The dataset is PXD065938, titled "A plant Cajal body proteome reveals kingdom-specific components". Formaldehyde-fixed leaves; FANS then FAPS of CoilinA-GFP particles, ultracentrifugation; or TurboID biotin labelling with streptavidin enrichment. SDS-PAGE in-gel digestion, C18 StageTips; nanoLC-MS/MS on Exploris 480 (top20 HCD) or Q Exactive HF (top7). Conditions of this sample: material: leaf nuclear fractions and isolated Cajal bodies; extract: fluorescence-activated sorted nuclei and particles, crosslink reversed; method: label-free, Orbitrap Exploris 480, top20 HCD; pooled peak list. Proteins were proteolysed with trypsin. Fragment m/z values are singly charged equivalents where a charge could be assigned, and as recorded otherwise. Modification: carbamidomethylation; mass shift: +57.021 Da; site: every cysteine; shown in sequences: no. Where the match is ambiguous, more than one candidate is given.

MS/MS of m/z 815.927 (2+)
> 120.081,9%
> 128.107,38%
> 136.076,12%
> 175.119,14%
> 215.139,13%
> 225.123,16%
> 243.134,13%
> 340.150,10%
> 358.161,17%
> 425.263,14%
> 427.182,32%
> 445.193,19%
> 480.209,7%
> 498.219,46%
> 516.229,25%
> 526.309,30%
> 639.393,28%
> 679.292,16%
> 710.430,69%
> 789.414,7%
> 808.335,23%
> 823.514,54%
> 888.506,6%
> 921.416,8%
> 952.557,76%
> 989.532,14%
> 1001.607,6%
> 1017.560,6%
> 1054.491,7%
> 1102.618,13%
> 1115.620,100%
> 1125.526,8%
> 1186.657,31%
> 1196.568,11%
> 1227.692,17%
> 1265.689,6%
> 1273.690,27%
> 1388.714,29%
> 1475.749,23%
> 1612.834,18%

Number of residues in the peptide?
14 amino acid residues.

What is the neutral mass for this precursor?
Applying (m/z − 1.00728) × 2 yields 1629.839 Da.

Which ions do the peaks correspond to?
175.119 [y1], 425.263 [y3], 526.309 [y4], 639.393 [y5], 710.430 [y6], 823.514 [y7], 952.557 [y8], 1115.620 [y9], 1186.657 [y10], 1273.690 [y11], 1388.714 [y12], 1475.749 [y13], 243.134 [b2], 358.161 [b3], 445.193 [b4], 516.229 [b5], 679.292 [b6], 808.335 [b7], 921.416 [b8], 225.123 [b2-H2O], 340.150 [b3-H2O], 427.182 [b4-H2O], 498.219 [b5-H2O], 128.107 [a1], 215.139 [a2], 136.076 [Y immonium]

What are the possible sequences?
[Acetyl]-LSDSAYEIALTHIR
P(correct): 0.90
Not ruled out: none

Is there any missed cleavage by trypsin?
Missed sites: 0.

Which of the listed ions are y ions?
y1, y3, y4, y5, y6, y7, y8, y9, y10, y11, y12 and y13.

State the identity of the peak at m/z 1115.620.
The peak at m/z 1115.620 comes from y9, that is, the last 9 residues (YEIALTHIR), charge 1+.